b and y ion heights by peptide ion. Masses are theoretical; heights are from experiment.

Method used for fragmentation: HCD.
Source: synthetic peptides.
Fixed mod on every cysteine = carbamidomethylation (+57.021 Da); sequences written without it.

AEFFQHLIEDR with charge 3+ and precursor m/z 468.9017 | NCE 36
175.1190	62	y1
201.0870	46	b2
290.1459	52	y2
391.7114	42	y6^2
419.1885	34	y3
455.7407	2	y7^2
529.2749	9	y8^2
532.2725	88	y4
602.8091	8	y9^2
645.3566	100	y5
782.4155	84	y6
910.4741	26	y7
1057.5425	5	y8

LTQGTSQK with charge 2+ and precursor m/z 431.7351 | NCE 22
147.1128	6	y1
215.1390	51	b2
324.6692	33	y6^2
343.1976	2	b3
362.2034	5	y3
375.1931	28	y7^2
400.2191	6	b4
463.2511	5	y4
520.2725	49	y5
648.3311	100	y6
749.3788	43	y7

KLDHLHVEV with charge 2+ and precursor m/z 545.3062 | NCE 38
118.0863	18	y1
242.1863	8	b2
247.1288	10	y2
346.1973	4	y3
357.2133	14	b3
372.7112	100	b6^2
422.2454	26	b7^2
483.2562	43	y4
486.7667	15	b8^2
494.2722	25	b4
596.3402	7	y5
607.3562	56	b5
733.3992	11	y6
744.4152	73	b6
843.4835	9	b7
848.4261	13	y7
961.5101	10	y8

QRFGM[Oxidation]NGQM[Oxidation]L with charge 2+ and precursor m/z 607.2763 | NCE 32
279.1373	98	y2
285.1670	39	b2
404.1819	22	b7^2
468.2112	23	b8^2
636.2922	20	b5
750.3351	37	b6
807.3566	42	b7
935.4152	100	b8

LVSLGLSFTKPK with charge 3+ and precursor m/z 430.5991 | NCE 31
147.1128	10	y1
213.1598	43	b2
237.1577	2	y4^2
244.1656	46	y2
300.1918	11	b3
310.6920	5	y5^2
354.2080	11	y6^2
372.2605	16	y3
410.7500	7	y7^2
413.2758	2	b4
439.2607	29	y8^2
470.2973	5	b5
473.3082	32	y4
495.8028	18	y9^2
539.3188	43	y10^2
588.8530	10	y11^2
620.3766	36	y5
707.4086	96	y6
820.4927	14	y7
877.5142	100	y8
990.5983	5	y9
1077.6302	2	y10